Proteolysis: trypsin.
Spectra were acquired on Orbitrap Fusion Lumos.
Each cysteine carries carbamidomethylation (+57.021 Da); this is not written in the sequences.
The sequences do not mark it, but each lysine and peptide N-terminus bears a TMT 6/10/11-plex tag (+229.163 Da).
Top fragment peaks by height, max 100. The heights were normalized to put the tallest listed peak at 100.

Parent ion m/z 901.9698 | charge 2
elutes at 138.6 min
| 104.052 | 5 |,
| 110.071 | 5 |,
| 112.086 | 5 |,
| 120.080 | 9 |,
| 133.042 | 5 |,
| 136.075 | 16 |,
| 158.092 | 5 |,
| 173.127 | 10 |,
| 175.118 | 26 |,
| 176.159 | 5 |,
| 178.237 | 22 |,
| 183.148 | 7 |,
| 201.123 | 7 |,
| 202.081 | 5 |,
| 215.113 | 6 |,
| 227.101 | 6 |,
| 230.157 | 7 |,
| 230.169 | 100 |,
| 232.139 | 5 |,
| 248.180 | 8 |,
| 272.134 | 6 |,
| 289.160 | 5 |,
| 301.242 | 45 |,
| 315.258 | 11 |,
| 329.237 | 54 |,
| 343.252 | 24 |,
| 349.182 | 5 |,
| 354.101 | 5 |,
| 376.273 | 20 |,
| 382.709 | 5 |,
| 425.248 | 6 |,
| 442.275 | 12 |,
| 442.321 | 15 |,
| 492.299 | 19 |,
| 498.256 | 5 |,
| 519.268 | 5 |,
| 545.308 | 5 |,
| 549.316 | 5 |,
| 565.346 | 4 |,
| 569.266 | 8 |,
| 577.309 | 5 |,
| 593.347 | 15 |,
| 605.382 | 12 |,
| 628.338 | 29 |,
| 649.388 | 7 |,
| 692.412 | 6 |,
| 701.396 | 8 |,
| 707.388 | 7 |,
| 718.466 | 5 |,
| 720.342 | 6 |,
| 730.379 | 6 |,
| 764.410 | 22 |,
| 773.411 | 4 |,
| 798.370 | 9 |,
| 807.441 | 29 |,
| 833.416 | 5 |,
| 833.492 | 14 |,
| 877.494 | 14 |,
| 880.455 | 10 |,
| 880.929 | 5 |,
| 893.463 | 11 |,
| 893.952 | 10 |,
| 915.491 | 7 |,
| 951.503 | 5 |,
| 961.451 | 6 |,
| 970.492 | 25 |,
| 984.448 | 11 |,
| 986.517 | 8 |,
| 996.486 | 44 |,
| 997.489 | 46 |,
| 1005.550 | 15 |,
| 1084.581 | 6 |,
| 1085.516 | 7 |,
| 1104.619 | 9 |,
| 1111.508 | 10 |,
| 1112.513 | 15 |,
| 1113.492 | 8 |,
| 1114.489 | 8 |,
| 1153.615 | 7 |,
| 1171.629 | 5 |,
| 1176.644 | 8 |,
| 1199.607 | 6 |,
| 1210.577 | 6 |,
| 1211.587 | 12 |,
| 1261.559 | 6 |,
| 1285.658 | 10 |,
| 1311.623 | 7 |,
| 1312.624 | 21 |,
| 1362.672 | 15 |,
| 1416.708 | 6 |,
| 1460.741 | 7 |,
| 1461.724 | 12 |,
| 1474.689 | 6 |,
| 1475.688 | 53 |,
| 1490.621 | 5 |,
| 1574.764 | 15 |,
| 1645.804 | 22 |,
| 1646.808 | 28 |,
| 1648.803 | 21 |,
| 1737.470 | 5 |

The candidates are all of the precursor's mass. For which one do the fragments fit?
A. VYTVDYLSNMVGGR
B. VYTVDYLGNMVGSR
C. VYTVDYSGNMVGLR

Result: A, VYTVDYLSNMVGGR.

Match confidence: 99%
Ions assigned: {"104.052": "Imm-M", "112.086": "Imm-R-NH3", "136.075": "Imm-Y", "158.092": "y1-NH3", "175.118": "y1", "215.113": "y2-NH3", "230.169": "tag ion", "232.139": "y2", "272.134": "y3-NH3", "289.160": "y3", "301.242": "a1", "329.237": "b1", "492.299": "b2", "519.268": "y5", "565.346": "a3", "593.347": "b3", "692.412": "b4", "720.342": "y7", "807.441": "b5", "833.416": "y8", "970.492": "b6", "996.486": "y9", "997.489": "y9 iso1", "1111.508": "y10", "1210.577": "y11", "1311.623": "y12", "1474.689": "y13"}